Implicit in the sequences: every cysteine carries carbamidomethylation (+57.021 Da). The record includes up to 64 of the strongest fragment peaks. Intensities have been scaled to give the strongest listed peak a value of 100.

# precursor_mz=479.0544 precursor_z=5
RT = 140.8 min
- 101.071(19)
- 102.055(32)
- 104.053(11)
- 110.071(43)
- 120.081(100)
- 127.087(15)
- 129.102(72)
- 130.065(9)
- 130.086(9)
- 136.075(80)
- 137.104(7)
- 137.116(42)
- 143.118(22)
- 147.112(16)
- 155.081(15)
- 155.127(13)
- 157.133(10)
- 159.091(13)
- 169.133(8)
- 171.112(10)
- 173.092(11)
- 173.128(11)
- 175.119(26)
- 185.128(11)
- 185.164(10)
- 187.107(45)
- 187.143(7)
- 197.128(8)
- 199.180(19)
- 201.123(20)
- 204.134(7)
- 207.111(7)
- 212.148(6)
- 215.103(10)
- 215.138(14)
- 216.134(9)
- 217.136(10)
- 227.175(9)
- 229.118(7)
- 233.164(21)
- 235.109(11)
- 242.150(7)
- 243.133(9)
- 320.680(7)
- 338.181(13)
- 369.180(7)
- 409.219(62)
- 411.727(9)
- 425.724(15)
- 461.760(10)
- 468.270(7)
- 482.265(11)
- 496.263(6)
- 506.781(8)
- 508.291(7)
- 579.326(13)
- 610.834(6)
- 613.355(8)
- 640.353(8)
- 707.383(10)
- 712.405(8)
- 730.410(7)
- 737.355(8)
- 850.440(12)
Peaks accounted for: Q immonium 101.07, H immonium 110.07, Y immonium 136.08, y1 175.12, int. AVA 242.15, y2 338.18, b7++ 369.18, y3 409.22, b8++ 425.72, y8++ 461.76, b9++ 482.27, y4 508.29, y5 579.33, y6 707.38, b7 737.36, b8 850.44
What it could be:
* DN(+0.98)GKHALIIYDDLSKQAVAYR [0.99]
Chemical formula: C106H167N29O34; Explained intensity: 32%; Protein match: ATP synthase F(1) complex subunit alpha, mitochondrial (ATP5F1A, P25705); Protein's organism: Homo sapiens; Observed mass: 2390.236 Da; Order taken from the database: D1-L7, Y10-L13, S14-K15

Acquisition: Sample source (organism): Homo sapiens. Sample conditions: material: prostate tissue (FFPE radical prostatectomy); extract: whole cell protein extract, SAX fractionated; method: Super-SILAC spike-in reference, Q Exactive. Digestion: trypsin. Tandem mass spectra were obtained by HCD.